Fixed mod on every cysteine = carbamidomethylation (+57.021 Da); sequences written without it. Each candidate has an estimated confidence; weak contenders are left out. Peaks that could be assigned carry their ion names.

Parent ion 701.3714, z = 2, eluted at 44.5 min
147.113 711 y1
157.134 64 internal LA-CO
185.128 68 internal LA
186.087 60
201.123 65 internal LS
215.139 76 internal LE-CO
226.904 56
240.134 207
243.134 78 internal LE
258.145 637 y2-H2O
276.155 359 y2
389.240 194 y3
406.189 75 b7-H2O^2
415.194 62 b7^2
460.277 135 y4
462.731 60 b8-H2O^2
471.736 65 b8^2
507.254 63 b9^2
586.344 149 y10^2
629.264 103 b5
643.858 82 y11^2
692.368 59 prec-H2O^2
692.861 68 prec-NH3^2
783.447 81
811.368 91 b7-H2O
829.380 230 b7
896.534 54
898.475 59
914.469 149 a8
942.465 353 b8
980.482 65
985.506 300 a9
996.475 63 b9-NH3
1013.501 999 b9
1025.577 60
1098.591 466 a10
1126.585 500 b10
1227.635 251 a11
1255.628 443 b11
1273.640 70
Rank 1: DDNQRLSLALEK (very high, 99%)
PTMs: none
Calculated monoisotopic mass: 1400.7260 Da
Precursor error: +1.6 ppm
Explained intensity: 91%
Protein match: Kinesin heavy chain (P21613)
Measured neutral mass: 1400.728 Da
Order not fixed by the main ion series: N3-R5, L6-S7

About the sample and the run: Sample species: Doryteuthis pealeii. Digestion: trypsin. Acquired on Orbitrap Exploris 480 with HCD.